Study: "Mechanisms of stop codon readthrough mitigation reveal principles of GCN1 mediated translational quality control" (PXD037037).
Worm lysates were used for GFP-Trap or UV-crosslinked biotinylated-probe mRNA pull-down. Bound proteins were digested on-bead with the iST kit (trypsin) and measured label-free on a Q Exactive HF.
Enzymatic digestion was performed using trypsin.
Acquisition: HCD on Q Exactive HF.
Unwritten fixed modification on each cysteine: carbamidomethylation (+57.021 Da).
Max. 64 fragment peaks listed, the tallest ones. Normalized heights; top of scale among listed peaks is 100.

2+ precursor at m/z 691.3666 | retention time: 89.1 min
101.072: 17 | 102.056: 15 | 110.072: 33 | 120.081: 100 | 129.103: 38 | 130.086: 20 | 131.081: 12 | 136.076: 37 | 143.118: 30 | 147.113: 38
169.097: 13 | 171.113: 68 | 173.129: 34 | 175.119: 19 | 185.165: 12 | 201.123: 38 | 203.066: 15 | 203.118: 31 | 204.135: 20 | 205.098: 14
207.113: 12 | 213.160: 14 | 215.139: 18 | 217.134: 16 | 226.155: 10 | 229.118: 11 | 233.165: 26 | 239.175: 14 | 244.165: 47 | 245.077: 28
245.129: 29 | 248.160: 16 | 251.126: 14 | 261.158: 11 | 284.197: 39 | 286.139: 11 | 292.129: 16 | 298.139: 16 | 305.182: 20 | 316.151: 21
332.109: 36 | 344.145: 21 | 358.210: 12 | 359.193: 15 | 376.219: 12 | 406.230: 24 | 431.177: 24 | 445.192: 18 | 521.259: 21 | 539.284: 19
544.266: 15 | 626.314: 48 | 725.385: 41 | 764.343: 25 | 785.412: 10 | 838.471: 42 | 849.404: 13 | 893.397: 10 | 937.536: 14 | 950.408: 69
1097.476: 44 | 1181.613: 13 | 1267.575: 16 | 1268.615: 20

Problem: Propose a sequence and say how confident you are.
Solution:
* ISDEVLVSYQTK (confident, 99%)

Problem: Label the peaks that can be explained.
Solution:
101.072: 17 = imm. Q | 102.056: 15 = imm. E | 110.072: 33 = unknown | 120.081: 100 = unknown | 129.103: 38 = y1-18 | 130.086: 20 = y1-17 | 131.081: 12 = unknown | 136.076: 37 = imm. Y | 143.118: 30 = unknown | 147.113: 38 = y1
169.097: 13 = unknown | 171.113: 68 = unknown | 173.129: 34 = a2 | 175.119: 19 = unknown | 185.165: 12 = unknown | 201.123: 38 = b2 | 203.066: 15 = unknown | 203.118: 31 = unknown | 204.135: 20 = unknown | 205.098: 14 = unknown
207.113: 12 = unknown | 213.160: 14 = unknown | 215.139: 18 = unknown | 217.134: 16 = unknown | 226.155: 10 = unknown | 229.118: 11 = unknown | 233.165: 26 = unknown | 239.175: 14 = unknown | 244.165: 47 = unknown | 245.077: 28 = unknown
245.129: 29 = unknown | 248.160: 16 = y2 | 251.126: 14 = unknown | 261.158: 11 = unknown | 284.197: 39 = unknown | 286.139: 11 = unknown | 292.129: 16 = unknown | 298.139: 16 = b3-18 | 305.182: 20 = unknown | 316.151: 21 = b3
332.109: 36 = internal-SDE | 344.145: 21 = internal-DEV | 358.210: 12 = y3-18 | 359.193: 15 = y3-17 | 376.219: 12 = y3 | 406.230: 24 = unknown | 431.177: 24 = internal-SDEV | 445.192: 18 = b4 | 521.259: 21 = unknown | 539.284: 19 = y4
544.266: 15 = b5 | 626.314: 48 = y5 | 725.385: 41 = y6 | 764.343: 25 = unknown | 785.412: 10 = unknown | 838.471: 42 = y7 | 849.404: 13 = unknown | 893.397: 10 = unknown | 937.536: 14 = y8 | 950.408: 69 = unknown
1097.476: 44 = unknown | 1181.613: 13 = y10 | 1267.575: 16 = unknown | 1268.615: 20 = unknown
Probable second peptide in the scan: IGLFGENEDTTGK/2 at m/z 690.84, with b2 171.113, y2 204.135, b3 284.197, y3 305.182, y4 406.230, y5 521.259, y7 764.343, y9 950.408, y10 1097.476, y12 1267.575